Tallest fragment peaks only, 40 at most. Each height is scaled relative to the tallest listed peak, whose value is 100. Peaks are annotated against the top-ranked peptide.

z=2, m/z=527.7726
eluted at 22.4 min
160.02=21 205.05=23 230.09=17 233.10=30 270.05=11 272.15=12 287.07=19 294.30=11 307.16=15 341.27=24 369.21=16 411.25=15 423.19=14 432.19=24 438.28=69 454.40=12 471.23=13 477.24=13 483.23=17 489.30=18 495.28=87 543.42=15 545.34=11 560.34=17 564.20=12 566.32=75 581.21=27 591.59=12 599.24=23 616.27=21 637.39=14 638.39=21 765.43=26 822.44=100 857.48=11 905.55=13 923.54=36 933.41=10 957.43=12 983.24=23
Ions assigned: [(822.44, "y9"), (495.28, "y5"), (566.32, "y6"), (438.28, "y4"), (923.54, "y10"), (233.10, "b2"), (765.43, "y8"), (341.27, "y3"), (205.05, "a2"), (599.24, "b7-H2O"), (489.30, "b5"), (560.34, "b6"), (637.39, "y7"), (471.23, "b5-H2O"), (272.15, "b3-H2O")]
Hits:
  MTGQAAGPPPK: 0.99
Calculated mass: 1053.5277 Da; Precursor mass error: +2.8 ppm; Bonds covered: 8 of 10; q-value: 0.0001; Residues the ladder does not order: P9-K11

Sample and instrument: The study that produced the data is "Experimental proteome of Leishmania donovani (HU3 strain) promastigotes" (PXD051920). The sample under study is from Leishmania donovani. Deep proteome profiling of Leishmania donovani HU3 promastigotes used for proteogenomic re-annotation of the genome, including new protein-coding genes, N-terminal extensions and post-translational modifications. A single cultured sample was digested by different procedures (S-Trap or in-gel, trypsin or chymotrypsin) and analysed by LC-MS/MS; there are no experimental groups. Sample details: strain: HU3; material: promastigote cells; time: mid-logarithmic growth phase; medium: RPMI with 10% fetal bovine serum and hemin. The protease here was trypsin. The spectra were recorded on LTQ Orbitrap Velos. MS2 resolution: low (0.5 m/z tolerance).